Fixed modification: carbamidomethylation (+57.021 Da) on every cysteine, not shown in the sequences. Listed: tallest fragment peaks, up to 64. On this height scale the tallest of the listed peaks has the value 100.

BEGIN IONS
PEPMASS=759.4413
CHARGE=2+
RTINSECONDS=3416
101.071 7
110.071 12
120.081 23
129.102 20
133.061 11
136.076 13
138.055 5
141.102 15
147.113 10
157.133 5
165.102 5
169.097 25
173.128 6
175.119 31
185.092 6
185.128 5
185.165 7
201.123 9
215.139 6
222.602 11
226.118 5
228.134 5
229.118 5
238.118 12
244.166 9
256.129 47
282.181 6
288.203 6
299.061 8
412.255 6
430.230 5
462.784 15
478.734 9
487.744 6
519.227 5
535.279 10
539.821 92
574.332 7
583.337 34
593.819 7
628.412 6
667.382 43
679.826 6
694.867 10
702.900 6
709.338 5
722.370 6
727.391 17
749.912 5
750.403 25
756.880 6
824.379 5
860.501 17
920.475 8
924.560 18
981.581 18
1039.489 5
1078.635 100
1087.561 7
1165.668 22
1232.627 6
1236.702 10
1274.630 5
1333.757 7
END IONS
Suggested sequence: LAPASPGPAQLQLVR [high, 99%]
PTMs: none | Chemical formula: C68H116N20O19 | Intensity explained: 61% | Protein's organism: Homo sapiens | Order not fixed by the main ion series: P8-Q10, L11-V14
Peak identities: {"101.07": "imm Q", "141.10": "internal AP-CO", "157.13": "a2", "169.10": "internal AP", "175.12": "y1", "185.09": "internal SP", "185.13": "b2", "226.12": "internal GPA", "238.12": "internal PAS-H2O", "256.13": "internal PAS", "282.18": "b3", "462.78": "y8(2+)", "539.82": "y10(2+)", "574.33": "y11-H2O(2+)", "583.34": "y11(2+)", "628.41": "y5", "667.38": "y13(2+)", "702.90": "y14(2+)", "924.56": "y8", "981.58": "y9", "1078.64": "y10", "1165.67": "y11", "1236.70": "y12", "1333.76": "y13"}

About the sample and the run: The sample derives from Homo sapiens. Conditions of this sample: material: kidney tissue; method: LC-MS/MS, Q Exactive HF. Fragmentation was done with HCD.